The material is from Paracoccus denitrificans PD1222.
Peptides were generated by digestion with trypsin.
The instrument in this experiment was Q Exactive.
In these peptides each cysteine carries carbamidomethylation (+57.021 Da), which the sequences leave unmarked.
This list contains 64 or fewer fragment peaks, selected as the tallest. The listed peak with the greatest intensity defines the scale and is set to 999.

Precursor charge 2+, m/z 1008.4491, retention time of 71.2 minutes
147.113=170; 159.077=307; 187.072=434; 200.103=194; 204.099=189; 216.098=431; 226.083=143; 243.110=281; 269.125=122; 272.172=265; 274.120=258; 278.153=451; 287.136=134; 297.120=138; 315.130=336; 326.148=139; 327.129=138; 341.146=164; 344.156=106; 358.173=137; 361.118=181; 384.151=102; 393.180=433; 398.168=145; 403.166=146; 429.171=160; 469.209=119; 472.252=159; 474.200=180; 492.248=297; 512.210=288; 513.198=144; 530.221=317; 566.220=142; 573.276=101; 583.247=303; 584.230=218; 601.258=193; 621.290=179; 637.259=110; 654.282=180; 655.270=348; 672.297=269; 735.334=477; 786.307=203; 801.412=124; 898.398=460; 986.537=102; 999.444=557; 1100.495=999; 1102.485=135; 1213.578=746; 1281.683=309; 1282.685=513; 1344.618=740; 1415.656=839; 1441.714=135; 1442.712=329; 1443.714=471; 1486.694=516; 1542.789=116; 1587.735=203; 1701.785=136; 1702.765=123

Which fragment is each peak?
147.113 y1 +K; 278.153 y2 +M; 393.180 y3 +D; 492.248 y4 +V; 621.290 y5 +E; 735.334 y6 +N; 898.398 y7 +Y; 999.444 y8 +T; 1100.495 y9 +T; 1213.578 y10 +L; 1344.618 y11 +M; 1415.656 y12 +A; 1486.694 y13 +A; 1587.735 y14 +T; 1701.785 y15 +N; 187.072 b2 +DA; 315.130 b3 +Q; 429.171 b4 +N; 530.221 b5 +T; 601.258 b6 +A; 672.297 b7 +A; 297.120 b3-H2O; 512.210 b5-H2O; 513.198 b5-NH3; 583.247 b6-H2O; 584.230 b6-NH3; 654.282 b7-H2O; 655.270 b7-NH3; 786.307 b8-NH3; 159.077 a2; 287.136 a3; 200.103 internal AQ; 216.098 internal NT; 243.110 internal QN; 274.120 internal AAM; 326.148 internal QNT-H2O; 344.156 internal QNT; 358.173 internal NTAA

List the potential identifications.
DAQNTAAMLTTYNEVDMK
Reliability: 90%

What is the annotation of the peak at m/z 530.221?
The peak at m/z 530.221 comes from b5, that is, the first 5 residues (DAQNT), charge 1+.

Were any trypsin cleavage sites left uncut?
No.